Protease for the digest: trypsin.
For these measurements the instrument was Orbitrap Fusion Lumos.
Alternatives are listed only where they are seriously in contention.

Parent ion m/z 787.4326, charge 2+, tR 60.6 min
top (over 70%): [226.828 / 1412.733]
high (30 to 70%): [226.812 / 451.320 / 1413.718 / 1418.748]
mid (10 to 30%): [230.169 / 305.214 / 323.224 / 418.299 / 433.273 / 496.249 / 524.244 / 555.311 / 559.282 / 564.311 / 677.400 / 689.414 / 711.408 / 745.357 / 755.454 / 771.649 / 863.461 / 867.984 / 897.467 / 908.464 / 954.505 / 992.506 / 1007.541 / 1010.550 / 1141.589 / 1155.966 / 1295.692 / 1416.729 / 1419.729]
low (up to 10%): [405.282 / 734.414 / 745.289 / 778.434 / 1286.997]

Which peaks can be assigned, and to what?
m/z 451.32: y1 +K[TMTpro]
m/z 711.41: y3 +EM
m/z 897.47: y5 +GE
m/z 1010.55: y6 +L
m/z 1141.59: y7 +M
m/z 433.27: b1 +[TMTpro]-Q
m/z 564.31: b2 +M
m/z 677.40: b3 +L
m/z 734.41: b4 +G
m/z 863.46: b5 +E
m/z 992.51: b6 +E
m/z 405.28: a1
m/z 778.43: p-H2O²⁺
m/z 305.21: tag ion

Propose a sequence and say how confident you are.
1. [TMTpro]-QMLGEEMK[TMTpro], almost certain, 99%